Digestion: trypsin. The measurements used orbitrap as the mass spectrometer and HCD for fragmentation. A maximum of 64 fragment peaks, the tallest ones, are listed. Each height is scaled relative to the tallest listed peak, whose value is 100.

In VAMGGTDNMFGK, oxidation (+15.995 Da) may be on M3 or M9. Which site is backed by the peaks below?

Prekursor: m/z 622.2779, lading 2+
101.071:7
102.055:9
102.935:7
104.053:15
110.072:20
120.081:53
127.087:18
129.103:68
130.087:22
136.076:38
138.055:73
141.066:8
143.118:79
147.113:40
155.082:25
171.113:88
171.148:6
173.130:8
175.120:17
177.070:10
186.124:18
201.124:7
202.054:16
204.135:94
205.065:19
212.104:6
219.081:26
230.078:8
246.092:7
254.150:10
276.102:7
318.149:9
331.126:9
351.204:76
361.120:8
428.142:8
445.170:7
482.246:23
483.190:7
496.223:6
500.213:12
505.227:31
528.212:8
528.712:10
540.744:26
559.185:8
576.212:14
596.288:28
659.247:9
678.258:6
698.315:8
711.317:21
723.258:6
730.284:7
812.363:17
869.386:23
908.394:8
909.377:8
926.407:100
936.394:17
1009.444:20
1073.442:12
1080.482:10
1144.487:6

site: M3 | peptide: VAM[Oxidation]GGTDNMFGK. The fragment evidence, y5 at 596.288, y8 at 869.386 and y9 at 926.407, agrees with M3 but not with M9.

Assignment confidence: very strong
Explained peaks:
926.407	y9
204.135	y2
171.113	b2
143.118	a2
351.204	y3
129.103	y1-H2O
120.081	F immonium
147.113	y1
596.288	y5
219.081	int. AM[Oxidation]
869.386	y8
482.246	y4
130.087	y1-NH3
711.317	y6
1009.444	y10-CH4SO
205.065	int. M[Oxidation]G
186.124	y2-H2O
812.363	y7
104.053	M immonium
1073.442	y10
177.070	int. M[Oxidation]G-CO
528.712	y10-NH3^2
254.150	b3-CH4SO
1080.482	y11-CH4SO
318.149	b3
331.126	int. TDN
908.394	y9-H2O
909.377	y9-NH3
361.120	int. DNM
230.078	int. DN
698.315	b8-CH4SO
276.102	int. AM[Oxidation]G
246.092	int. NM
1144.487	y11